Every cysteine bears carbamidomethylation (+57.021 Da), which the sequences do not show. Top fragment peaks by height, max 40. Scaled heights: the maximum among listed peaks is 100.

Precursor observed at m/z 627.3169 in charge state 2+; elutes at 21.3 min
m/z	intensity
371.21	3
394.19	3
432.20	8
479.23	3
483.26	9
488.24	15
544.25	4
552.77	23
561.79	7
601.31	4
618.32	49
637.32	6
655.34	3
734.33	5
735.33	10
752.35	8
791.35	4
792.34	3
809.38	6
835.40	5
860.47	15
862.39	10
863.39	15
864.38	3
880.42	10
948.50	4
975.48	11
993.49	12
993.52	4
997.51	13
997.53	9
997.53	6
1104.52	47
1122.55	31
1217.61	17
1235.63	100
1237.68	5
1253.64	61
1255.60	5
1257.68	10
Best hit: QQHSRDGALEL
How sure: firm, 99%
Runners-up: none in contention
Modifications: none | Molecular formula: C51H84N18O19 | Calculated monoisotopic mass: 1252.6160 Da | Mass error: +2.6 ppm | Order not fixed by the main ion series: S4-R5
Interpreted peaks: 1253.64 (precursor) | 618.32 (precursor-18^2+) | 1104.52 (b10-18) | 1122.55 (b10) | 552.77 (b10-18^2+) | 863.39 (b8-17) | 860.47 (y8) | 488.24 (b9-18^2+) | 997.51 (y9) | 993.49 (b9) | 975.48 (b9-18) | 880.42 (b8) | 862.39 (b8-18) | 735.33 (b6-17) | 432.20 (b8-17^2+) | 752.35 (b6) | 809.38 (b7) | 637.32 (b5) | 734.33 (b6-18) | 791.35 (b7-18) | 792.34 (b7-17) | 394.19 (b3)

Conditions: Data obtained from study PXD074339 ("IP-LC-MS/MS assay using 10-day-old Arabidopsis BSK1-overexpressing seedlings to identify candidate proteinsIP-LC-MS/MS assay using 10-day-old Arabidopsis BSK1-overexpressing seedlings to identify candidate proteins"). Sample from Arabidopsis thaliana. Conditions of this sample: material: seedlings; time: 10 days; extract: anti-GFP immunoprecipitation. Proteolysis was carried out with trypsin. MS2 spectra: CID, acquired on timsTOF Pro.